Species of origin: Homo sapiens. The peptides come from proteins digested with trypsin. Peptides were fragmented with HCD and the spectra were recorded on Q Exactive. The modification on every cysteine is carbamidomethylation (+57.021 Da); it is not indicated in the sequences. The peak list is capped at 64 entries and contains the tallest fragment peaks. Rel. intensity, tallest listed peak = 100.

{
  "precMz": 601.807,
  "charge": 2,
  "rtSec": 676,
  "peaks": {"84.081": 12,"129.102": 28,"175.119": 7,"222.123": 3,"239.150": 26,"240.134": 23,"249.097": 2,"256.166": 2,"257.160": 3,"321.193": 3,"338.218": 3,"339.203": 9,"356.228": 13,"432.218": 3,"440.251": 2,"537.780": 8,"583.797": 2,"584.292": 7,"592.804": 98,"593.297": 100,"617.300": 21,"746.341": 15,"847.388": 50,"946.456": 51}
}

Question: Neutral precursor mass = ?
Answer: The neutral mass is 1201.599 Da, from (m/z − 1.00728) × 2.

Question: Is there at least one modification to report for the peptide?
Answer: None.

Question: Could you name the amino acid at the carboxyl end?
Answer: Residue: arginine (R).

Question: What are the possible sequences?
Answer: QKVTEGQQER 99%

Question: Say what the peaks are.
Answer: {"175.119": "y1", "432.218": "y3", "617.300": "y5", "746.341": "y6", "847.388": "y7", "946.456": "y8", "537.780": "y9^2", "257.160": "b2", "356.228": "b3", "239.150": "b2-18", "240.134": "b2-17", "338.218": "b3-18", "339.203": "b3-17", "440.251": "b4-17", "592.804": "p-18^2", "593.297": "p-17^2", "84.081": "immonium K-17"}

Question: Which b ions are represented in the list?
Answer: b2 and b3.

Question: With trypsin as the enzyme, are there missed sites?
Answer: 1, after K2.

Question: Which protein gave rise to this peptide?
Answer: Transcription intermediary factor 1-beta (TRIM28, Q13263), residues 318 to 327.

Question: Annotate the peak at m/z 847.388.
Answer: The peak at m/z 847.388 is y7: the last 7 residues (TEGQQER), charge 1+.